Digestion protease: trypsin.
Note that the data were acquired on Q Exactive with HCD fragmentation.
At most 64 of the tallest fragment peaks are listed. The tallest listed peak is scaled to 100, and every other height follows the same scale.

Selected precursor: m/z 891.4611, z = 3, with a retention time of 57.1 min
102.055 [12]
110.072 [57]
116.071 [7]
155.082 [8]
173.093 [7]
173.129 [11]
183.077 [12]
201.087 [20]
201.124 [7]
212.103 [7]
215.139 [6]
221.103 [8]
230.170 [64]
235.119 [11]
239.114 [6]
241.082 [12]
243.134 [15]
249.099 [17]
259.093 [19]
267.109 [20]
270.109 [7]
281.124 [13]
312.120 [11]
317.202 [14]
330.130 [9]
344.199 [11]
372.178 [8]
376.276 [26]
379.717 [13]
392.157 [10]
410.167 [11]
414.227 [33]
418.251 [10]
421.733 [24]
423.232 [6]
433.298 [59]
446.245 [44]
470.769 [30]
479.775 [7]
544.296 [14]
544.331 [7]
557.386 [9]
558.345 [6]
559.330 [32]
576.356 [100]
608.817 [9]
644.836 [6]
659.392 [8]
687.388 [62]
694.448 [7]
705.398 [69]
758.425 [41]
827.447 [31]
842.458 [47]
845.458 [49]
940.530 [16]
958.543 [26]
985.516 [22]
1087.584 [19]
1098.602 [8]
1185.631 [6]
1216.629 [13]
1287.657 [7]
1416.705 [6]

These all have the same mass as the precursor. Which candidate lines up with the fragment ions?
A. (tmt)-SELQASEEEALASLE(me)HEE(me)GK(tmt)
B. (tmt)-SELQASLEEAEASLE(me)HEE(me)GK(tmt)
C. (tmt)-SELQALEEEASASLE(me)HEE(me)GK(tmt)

B, peptide (tmt)-SELQASLEEAEASLE(me)HEE(me)GK(tmt).

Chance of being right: 90%
Peak identities: 102.055: immonium E; 110.072: immonium H; 173.093: EA-CO internal; 173.129: SL-CO internal; 183.077: EA-H2O internal; 201.087: EA internal; 201.124: SL internal; 215.139: EL-CO internal; 230.170: intact tag; 239.114: HE-CO internal; 241.082: EE-H2O internal; 243.134: EL internal; 249.099: HE-H2O internal; 259.093: EE internal; 267.109: HE internal; 281.124: E(me)H internal; 312.120: EEA-H2O internal; 317.202: b1; 330.130: EEA internal; 344.199: y4-H2O^2; 372.178: LEE internal; 376.276: y1; 392.157: E(me)HE-H2O internal; 410.167: E(me)HE internal; 418.251: a2; 421.733: y5^2; 433.298: y2; 446.245: b2; 558.345: y3-H2O; 559.330: b3; 576.356: y3; 659.392: a4; 687.388: b4; 705.398: y4; 758.425: b5; 827.447: b6-H2O; 842.458: y5; 845.458: b6; 940.530: b7-H2O; 958.543: b7; 985.516: y6; 1087.584: b8; 1098.602: y7; 1185.631: y8; 1216.629: b9; 1287.657: b10; 1416.705: b11